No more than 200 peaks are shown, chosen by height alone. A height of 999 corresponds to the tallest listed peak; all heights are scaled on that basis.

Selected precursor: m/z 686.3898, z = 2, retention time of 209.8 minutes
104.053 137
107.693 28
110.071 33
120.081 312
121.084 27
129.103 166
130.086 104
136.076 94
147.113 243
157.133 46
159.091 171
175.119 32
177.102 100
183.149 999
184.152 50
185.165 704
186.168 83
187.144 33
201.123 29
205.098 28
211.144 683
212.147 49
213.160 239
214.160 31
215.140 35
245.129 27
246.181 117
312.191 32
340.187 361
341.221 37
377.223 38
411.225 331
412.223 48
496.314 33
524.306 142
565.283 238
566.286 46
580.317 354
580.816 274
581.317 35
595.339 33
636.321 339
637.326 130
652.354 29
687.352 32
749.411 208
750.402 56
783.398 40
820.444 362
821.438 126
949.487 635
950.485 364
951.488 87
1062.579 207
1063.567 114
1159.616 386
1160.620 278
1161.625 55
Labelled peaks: 147.113 y1 +K | 246.181 y2 +V | 377.223 y3 +M | 565.283 y5 +GM | 636.321 y6 +A | 749.411 y7 +I | 820.444 y8 +A | 949.487 y9 +E | 1062.579 y10 +L | 1159.616 y11 +P | 580.317 y11(2+) | 213.160 b2 +VI | 129.103 y1-H2O | 130.086 y1-NH3 | 185.165 a2 | 183.149 int. IP-CO | 211.144 int. IP | 340.187 int. PLE | 411.225 int. PLEA | 524.306 int. PLEAI | 104.053 imm M | 184.152 int. IP-CO+i | 186.168 a2+i | 212.147 int. IP+i | 566.286 y5+i | 580.816 y11(2+)+i | 581.317 y11(2+)+2i | 637.326 y6+i | 950.485 y9+i | 951.488 y9+2i | 1160.620 y11+i | 1161.625 y11+2i
Candidates: {"VIPLEAIAGMMVK": "firm, 99%"}
Calculated monoisotopic mass: 1370.7666 Da
Share of listed intensity explained: 84%
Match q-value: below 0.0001
Protein: Heat shock protein belonging to the HSP70 family (HSP70_1, B8BQL0)
Neutral mass: 1370.765 Da
Order not fixed by the main ion series: V1-I2, G9-M10

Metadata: The study asks how marine diatoms respond at the proteome level to scarce zinc and cobalt, and identifies two Zn/Co responsive proteins (ZCRP-A and ZCRP-B). In this dataset, Thalassiosira pseudonana cultures grown with added zinc (no cobalt) or with a range of added cobalt (no zinc) were analysed by label-free global proteomics. The sample: organism: Thalassiosira pseudonana; strain: CCMP1335; material: whole cells; treatment: zinc added (no cobalt); time: log phase; medium: EDTA-buffered trace metal seawater medium. Proteins were cut into peptides with trypsin. What were the spectra measured on? Q Exactive.